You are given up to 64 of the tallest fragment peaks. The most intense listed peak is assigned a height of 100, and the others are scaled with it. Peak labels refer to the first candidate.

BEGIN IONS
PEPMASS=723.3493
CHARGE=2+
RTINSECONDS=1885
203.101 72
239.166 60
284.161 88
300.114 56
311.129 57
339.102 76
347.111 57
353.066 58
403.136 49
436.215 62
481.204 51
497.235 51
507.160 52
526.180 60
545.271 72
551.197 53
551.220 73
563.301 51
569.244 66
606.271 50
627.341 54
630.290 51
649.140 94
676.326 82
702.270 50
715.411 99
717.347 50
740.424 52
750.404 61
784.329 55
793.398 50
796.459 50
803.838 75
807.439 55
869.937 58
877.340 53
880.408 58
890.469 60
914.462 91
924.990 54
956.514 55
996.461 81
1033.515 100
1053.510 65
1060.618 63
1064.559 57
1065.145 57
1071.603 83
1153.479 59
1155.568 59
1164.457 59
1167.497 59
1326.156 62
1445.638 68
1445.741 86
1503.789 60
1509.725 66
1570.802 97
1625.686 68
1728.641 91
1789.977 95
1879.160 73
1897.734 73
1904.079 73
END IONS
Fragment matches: no ion series assigned
Best hit: unidentified

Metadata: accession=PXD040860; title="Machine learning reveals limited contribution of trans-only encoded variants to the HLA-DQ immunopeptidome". Taxon: Homo sapiens. Sample conditions: run type: fraction series; strain: IHW09090; material: HLA-homozygous B lymphoblastoid cells; medium: RPMI with 15% fetal bovine serum and sodium pyruvate; extract: HLA-DQ-bound peptides (SPVL3 antibody affinity eluate); fraction: RP-HPLC fraction 21. Which protease was used? None; the peptides were measured undigested. Which instrument? TripleTOF 5600.